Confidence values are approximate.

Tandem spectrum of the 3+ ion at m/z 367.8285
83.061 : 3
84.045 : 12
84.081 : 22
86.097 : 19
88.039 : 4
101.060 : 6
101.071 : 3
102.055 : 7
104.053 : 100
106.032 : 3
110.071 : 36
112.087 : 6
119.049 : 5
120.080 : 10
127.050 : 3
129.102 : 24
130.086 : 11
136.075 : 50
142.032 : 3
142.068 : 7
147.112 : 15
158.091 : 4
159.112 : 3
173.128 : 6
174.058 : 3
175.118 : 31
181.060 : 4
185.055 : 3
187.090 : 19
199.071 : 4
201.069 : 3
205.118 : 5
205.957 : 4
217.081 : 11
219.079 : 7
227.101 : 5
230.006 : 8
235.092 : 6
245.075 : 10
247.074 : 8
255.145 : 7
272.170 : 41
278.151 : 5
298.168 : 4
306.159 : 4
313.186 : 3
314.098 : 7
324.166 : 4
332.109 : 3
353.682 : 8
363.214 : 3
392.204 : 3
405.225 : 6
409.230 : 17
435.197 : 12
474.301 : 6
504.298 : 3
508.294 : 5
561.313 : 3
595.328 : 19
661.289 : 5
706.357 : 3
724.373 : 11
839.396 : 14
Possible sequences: {"MMDESVHPR": "90%"}
Modifications: none | Elemental formula: C44H72N14O15S2 | Calculated mass: 1100.4743 Da | Mass error: -9.6 ppm | Cleavages seen: 7 of 8 | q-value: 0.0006 | From protein: Uncharacterized protein (NITMOv2_4308, A0A0K2GII8) | Organism: Nitrospira moscoviensis | Measured neutral mass: 1100.464 Da
Assigned peaks:
83.061 : 3 = ?
84.045 : 12 = imm(E-18)
84.081 : 22 = ?
86.097 : 19 = ?
88.039 : 4 = imm(D)
101.060 : 6 = ?
101.071 : 3 = ?
102.055 : 7 = imm(E)
104.053 : 100 = imm(M)
106.032 : 3 = ?
110.071 : 36 = imm(H)
112.087 : 6 = imm(R-17)
119.049 : 5 = ?
120.080 : 10 = ?
127.050 : 3 = ?
129.102 : 24 = ?
130.086 : 11 = ?
136.075 : 50 = ?
142.032 : 3 = ?
142.068 : 7 = ?
147.112 : 15 = ?
158.091 : 4 = y1-17
159.112 : 3 = ?
173.128 : 6 = ?
174.058 : 3 = ?
175.118 : 31 = y1
181.060 : 4 = ?
185.055 : 3 = ?
187.090 : 19 = ?
199.071 : 4 = internal-ES-18
201.069 : 3 = ?
205.118 : 5 = y3^2+
205.957 : 4 = ?
217.081 : 11 = internal-ES
219.079 : 7 = internal-MD-28
227.101 : 5 = ?
230.006 : 8 = ?
235.092 : 6 = a2
245.075 : 10 = b2-18
247.074 : 8 = internal-MD
255.145 : 7 = y2-17
272.170 : 41 = y2
278.151 : 5 = ?
298.168 : 4 = y5^2+
306.159 : 4 = ?
313.186 : 3 = ?
314.098 : 7 = internal-DES-18
324.166 : 4 = internal-SVH
332.109 : 3 = internal-DES
353.682 : 8 = y6-18^2+
363.214 : 3 = ?
392.204 : 3 = y3-17
405.225 : 6 = ?
409.230 : 17 = y3
435.197 : 12 = ?
474.301 : 6 = ?
504.298 : 3 = ?
508.294 : 5 = y4
561.313 : 3 = ?
595.328 : 19 = y5
661.289 : 5 = ?
706.357 : 3 = y6-18
724.373 : 11 = y6
839.396 : 14 = y7

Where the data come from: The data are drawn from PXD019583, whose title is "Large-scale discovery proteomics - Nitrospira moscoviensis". The sample was obtained from Nitrospira moscoviensis. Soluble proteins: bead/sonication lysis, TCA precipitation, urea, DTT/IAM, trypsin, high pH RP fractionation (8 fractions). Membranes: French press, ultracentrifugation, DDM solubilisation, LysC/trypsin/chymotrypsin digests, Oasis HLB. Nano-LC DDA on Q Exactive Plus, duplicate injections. The sample: run type: fraction series; strain: M-1; genome: NZ_CP011801.1; material: cells; medium: NOB mineral salts medium with nitrite; setting: membrane bioreactor, steady state; extract: soluble protein fraction, high pH reversed-phase fractionated; fraction: high pH fraction 2. The protein sample was treated with trypsin for digestion.